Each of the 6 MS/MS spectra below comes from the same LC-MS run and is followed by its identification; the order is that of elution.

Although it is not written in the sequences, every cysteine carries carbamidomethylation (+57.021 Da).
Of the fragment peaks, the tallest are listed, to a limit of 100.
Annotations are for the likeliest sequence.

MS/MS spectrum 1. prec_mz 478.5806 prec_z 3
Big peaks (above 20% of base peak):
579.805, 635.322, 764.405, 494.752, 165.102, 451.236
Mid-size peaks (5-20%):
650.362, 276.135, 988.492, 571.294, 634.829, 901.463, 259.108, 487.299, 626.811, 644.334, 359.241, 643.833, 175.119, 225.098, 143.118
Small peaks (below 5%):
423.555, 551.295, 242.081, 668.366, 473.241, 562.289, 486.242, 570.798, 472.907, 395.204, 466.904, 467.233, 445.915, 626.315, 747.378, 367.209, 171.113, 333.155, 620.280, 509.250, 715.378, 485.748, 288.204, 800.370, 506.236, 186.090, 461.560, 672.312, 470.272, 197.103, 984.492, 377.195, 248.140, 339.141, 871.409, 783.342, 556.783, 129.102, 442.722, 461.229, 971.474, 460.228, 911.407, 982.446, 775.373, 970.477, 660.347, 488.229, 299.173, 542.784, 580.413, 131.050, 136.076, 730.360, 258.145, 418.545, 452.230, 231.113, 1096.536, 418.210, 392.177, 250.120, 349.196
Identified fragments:
m/z 175.119: y1
m/z 288.204: y2
m/z 359.241: y3
m/z 487.299: y4
m/z 650.362: y5
m/z 764.405: y6
m/z 901.463: y7
m/z 451.236: y7^2
m/z 988.492: y8
m/z 494.752: y8^2
m/z 551.295: y9^2
m/z 579.805: y10^2
m/z 643.833: y11^2
m/z 276.135: b2
m/z 333.155: b3
m/z 470.272: y4-NH3
m/z 747.378: y6-NH3
m/z 442.722: y7-NH3^2
m/z 971.474: y8-NH3
m/z 485.748: y8-H2O^2
m/z 486.242: y8-NH3^2
m/z 542.784: y9-NH3^2
m/z 570.798: y10-H2O^2
m/z 571.294: y10-NH3^2
m/z 634.829: y11-H2O^2
m/z 635.322: y11-NH3^2
m/z 259.108: b2-NH3
m/z 248.140: a2
m/z 472.907: precursor-NH3^3
m/z 143.118: internal-GI-CO
m/z 171.113: internal-GI
m/z 197.103: internal-SH-CO
m/z 225.098: internal-SH
m/z 258.145: internal-GIS
m/z 299.173: internal-QGI
m/z 339.141: internal-SHN
m/z 395.204: internal-GISH
m/z 136.076: imm(Y)
m/z 473.241: precursor-NH3^3 isotope
m/z 644.334: y11^2 isotope
Matches:
#1 FQGISHNYQALR - near certain, 99%
Chemical formula: C64H96N20O18; Calculated monoisotopic mass: 1432.7211 Da; Error: -0.8 ppm; Explained intensity: 79%; Bonds covered: 11 of 11; Precursor neutral mass: 1432.720 Da

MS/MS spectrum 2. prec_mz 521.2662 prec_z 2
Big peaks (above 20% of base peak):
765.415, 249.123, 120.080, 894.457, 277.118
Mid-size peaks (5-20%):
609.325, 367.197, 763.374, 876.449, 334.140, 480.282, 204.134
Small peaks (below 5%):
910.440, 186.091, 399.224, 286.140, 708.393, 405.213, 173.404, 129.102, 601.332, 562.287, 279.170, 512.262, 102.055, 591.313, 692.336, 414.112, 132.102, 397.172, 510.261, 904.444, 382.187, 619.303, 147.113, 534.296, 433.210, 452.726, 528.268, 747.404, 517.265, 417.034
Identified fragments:
m/z 147.113: y1
m/z 204.134: y2
m/z 367.197: y3
m/z 480.282: y4
m/z 609.325: y5
m/z 708.393: y6
m/z 765.415: y7
m/z 894.457: y8
m/z 277.118: b2
m/z 334.140: b3
m/z 433.210: b4
m/z 129.102: y1-H2O
m/z 591.313: y5-H2O
m/z 747.404: y7-H2O
m/z 876.449: y8-H2O
m/z 249.123: a2
m/z 405.213: a4
m/z 512.262: precursor-H2O^2
m/z 286.140: internal-EGV
m/z 399.224: internal-GVEL
m/z 102.055: imm(E)
m/z 120.080: imm(F)
Matches:
#1 FEGVELYGK - near certain, 99%
Chemical formula: C49H72N10O15; Calculated monoisotopic mass: 1040.5179 Da; Error: -0.0 ppm; Explained intensity: 87%; Bonds covered: 8 of 8; Precursor neutral mass: 1040.518 Da

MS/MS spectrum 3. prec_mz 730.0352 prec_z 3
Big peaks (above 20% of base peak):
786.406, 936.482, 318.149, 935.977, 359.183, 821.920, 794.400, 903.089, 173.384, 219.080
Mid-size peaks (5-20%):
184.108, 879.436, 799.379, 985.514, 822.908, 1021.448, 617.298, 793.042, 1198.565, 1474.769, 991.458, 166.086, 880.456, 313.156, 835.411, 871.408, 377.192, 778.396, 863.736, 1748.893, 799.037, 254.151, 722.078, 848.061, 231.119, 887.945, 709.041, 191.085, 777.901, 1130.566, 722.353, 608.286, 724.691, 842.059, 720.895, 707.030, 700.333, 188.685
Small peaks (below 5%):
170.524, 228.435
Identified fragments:
m/z 786.406: y13^2
m/z 821.920: y14^2
m/z 879.436: y15^2
m/z 935.977: y16^2
m/z 985.514: y17^2
m/z 219.080: b2
m/z 318.149: b3
m/z 617.298: b6
m/z 777.901: y13-NH3^2
m/z 254.151: b3-CH4SO
m/z 191.085: a2
m/z 778.396: y13-NH3^2 isotope
m/z 936.482: y16^2 isotope
Matches:
#1 M[Oxidation]AVLDAPPGM[Oxidation]SVQQIKEWR - very likely, 90%
Chemical formula: C95H154N26O29S2; Calculated monoisotopic mass: 2187.0816 Da; Error: +1.0 ppm; Explained intensity: 46%; Bonds covered: 5 of 18; Precursor neutral mass: 2187.084 Da

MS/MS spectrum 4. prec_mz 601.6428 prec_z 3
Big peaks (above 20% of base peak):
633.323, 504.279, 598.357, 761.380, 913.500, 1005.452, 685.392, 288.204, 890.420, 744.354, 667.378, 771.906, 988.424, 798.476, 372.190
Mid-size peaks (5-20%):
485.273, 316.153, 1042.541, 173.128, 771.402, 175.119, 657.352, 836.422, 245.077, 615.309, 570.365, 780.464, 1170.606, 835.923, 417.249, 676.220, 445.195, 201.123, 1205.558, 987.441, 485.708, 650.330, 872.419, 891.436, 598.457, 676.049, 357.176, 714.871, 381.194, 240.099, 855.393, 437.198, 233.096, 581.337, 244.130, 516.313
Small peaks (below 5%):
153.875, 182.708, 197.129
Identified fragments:
m/z 175.119: y1
m/z 288.204: y2
m/z 417.249: y3
m/z 504.279: y4
m/z 633.323: y5
m/z 761.380: y6
m/z 381.194: y6^2
m/z 890.420: y7
m/z 1005.452: y8
m/z 1205.558: y10
m/z 244.130: b2
m/z 372.190: b3
m/z 485.273: b4
m/z 598.357: b5
m/z 685.392: b6
m/z 798.476: b7
m/z 913.500: b8
m/z 1042.541: b9
m/z 1170.606: b10
m/z 650.330: b11^2
m/z 615.309: y5-H2O
m/z 744.354: y6-NH3
m/z 872.419: y7-H2O
m/z 437.198: y7-NH3^2
m/z 987.441: y8-H2O
m/z 988.424: y8-NH3
m/z 771.402: y13-H2O^2
m/z 581.337: b5-NH3
m/z 667.378: b6-H2O
m/z 780.464: b7-H2O
m/z 570.365: a5
m/z 173.128: internal-IS-CO
m/z 201.123: internal-IS
m/z 245.077: internal-DE
m/z 316.153: internal-SLD
m/z 357.176: internal-DQL
m/z 445.195: internal-SLDE
m/z 771.906: y13-H2O^2 isotope
Matches:
#1 KDQLISLDEQESEIR - near certain, 99%
Chemical formula: C75H127N21O30; Calculated monoisotopic mass: 1801.9058 Da; Error: +0.4 ppm; Explained intensity: 88%; Bonds covered: 13 of 14; Precursor neutral mass: 1801.907 Da

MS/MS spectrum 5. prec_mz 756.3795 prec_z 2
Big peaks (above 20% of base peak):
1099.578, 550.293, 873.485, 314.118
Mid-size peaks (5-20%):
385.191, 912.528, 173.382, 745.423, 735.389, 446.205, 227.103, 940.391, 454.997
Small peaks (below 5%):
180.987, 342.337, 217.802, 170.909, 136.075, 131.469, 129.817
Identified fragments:
m/z 745.423: y6
m/z 873.485: y8
m/z 1099.578: y10
m/z 550.293: y10^2
m/z 314.118: b3
m/z 227.103: internal-PE
Matches:
#1 [Gln->pyro-Glu]-QAMVPEGATVIEQR - very likely, 90%
Chemical formula: C64H106N18O22S; Calculated monoisotopic mass: 1510.7450 Da; Error: -0.4 ppm; Explained intensity: 69%; Bonds covered: 4 of 13; Precursor neutral mass: 1510.744 Da

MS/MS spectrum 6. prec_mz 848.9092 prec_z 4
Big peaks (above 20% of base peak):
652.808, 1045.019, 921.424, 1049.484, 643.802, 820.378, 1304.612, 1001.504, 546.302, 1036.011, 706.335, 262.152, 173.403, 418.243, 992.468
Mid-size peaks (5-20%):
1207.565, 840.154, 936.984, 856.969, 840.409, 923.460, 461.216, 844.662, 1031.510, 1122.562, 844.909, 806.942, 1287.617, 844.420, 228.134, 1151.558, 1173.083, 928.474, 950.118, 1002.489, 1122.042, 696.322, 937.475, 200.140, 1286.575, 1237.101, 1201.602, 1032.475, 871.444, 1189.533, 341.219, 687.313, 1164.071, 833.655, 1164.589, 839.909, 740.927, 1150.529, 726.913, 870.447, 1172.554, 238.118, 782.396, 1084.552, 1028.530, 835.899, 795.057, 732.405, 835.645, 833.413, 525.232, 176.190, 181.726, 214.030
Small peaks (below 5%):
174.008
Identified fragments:
m/z 262.152: y2
m/z 418.243: y4
m/z 546.302: y6
m/z 706.335: y7
m/z 820.378: y8
m/z 921.424: y9
m/z 461.216: y9^2
m/z 992.468: y10
m/z 1049.484: y11
m/z 1150.529: y12
m/z 1207.565: y13
m/z 1304.612: y14
m/z 652.808: y14^2
m/z 696.322: y15^2
m/z 228.134: b2
m/z 341.219: b3
m/z 870.447: b8
m/z 740.927: b14^2
m/z 856.969: b16^2
m/z 936.984: b17^2
m/z 1001.504: b18^2
m/z 1045.019: b19^2
m/z 1122.042: b21^2
m/z 1189.533: y13-H2O
m/z 1286.575: y14-H2O
m/z 643.802: y14-H2O^2
m/z 687.313: y15-H2O^2
m/z 732.405: b14-NH3^2
m/z 928.474: b17-NH3^2
m/z 1036.011: b19-H2O^2
m/z 1084.552: b20-H2O^2
m/z 1164.071: b22-NH3^2
m/z 200.140: a2
m/z 844.420: precursor-H2O^4
m/z 844.662: precursor-NH3^4
m/z 844.909: precursor-NH3^4 isotope
Matches:
#1 NLLTSHGFKLVNGVMTCESPGTGATNCGAGVSR - near certain, 99%
Chemical formula: C140H230N44O48S3; Calculated monoisotopic mass: 3391.6071 Da; Error: +0.2 ppm; Explained intensity: 72%; Bonds covered: 18 of 32; Precursor neutral mass: 3391.608 Da

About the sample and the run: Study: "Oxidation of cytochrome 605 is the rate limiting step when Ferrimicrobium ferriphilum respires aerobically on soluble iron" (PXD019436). The sample material stems from Ferrimicrobium acidiphilum DSM 19497. The sample: strain: DSM 19497; material: cells. Protease for the digest: trypsin. The peptide ions were fragmented by HCD; the mass spectrometer was Orbitrap Fusion.